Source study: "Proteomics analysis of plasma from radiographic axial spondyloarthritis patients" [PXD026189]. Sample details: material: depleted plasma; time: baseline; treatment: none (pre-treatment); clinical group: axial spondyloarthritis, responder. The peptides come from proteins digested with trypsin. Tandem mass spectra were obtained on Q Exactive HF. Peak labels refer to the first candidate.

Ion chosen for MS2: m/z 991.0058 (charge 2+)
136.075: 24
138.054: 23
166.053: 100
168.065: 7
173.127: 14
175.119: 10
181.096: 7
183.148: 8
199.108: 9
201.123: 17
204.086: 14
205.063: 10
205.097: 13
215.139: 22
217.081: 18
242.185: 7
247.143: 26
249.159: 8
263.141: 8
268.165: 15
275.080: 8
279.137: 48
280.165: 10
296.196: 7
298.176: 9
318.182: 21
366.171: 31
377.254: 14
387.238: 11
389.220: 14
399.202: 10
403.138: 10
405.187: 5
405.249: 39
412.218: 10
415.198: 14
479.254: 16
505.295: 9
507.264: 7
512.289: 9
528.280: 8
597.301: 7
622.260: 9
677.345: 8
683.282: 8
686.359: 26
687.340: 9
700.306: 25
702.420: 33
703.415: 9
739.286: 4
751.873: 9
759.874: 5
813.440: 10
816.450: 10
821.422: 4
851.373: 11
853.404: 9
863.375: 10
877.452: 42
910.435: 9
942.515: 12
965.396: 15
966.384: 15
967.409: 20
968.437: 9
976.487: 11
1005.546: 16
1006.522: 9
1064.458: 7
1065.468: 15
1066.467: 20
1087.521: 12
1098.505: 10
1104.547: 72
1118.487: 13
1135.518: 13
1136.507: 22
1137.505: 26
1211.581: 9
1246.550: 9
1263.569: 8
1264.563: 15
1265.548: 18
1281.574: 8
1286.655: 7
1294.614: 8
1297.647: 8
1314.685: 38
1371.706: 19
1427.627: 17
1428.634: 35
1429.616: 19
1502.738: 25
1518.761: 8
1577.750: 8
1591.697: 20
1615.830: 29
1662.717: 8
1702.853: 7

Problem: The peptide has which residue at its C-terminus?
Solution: M (methionine).

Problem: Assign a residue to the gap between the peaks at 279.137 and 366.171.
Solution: They sit 87.034 apart, and that matches serine (S) (residue mass 87.032).

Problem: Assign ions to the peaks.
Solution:
y1 +M(ox) 166.053
y2 +L 279.137
y3 +S 366.171
y4 +I 479.254
y8 877.452
b2 +KI 242.185
b3 +Y 405.249
b6 +PTV 702.420
b7 +N 816.450
b8 +C(cam) 976.487
b9 +Q 1104.547
b11 +PL 1314.685
b12 +G 1371.706
b12²⁺ 686.359
b13 +M 1502.738
b13²⁺ 751.873
b14 +I 1615.830
b15 +S 1702.853
y2-CH4SO 215.139
b3-H2O 387.238
b9-NH3 1087.521
b11-NH3 1297.647
b12-H2O²⁺ 677.345
a3 377.254
TV-CO internal 173.127
PT-H2O internal 181.096
PT internal 199.108
TV internal 201.123
PLG internal 268.165
NC(cam) internal 275.080
PTV-H2O internal 280.165
PTV internal 298.176
PLGM internal 399.202
NC(cam)Q internal 403.138
PTVN internal 412.218
PLGMI internal 512.289
PTVNC(cam)Q internal 700.306
imm Y 136.075

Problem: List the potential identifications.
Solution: KIYPTVNC(cam)QPLGMISLM(ox), probability 99%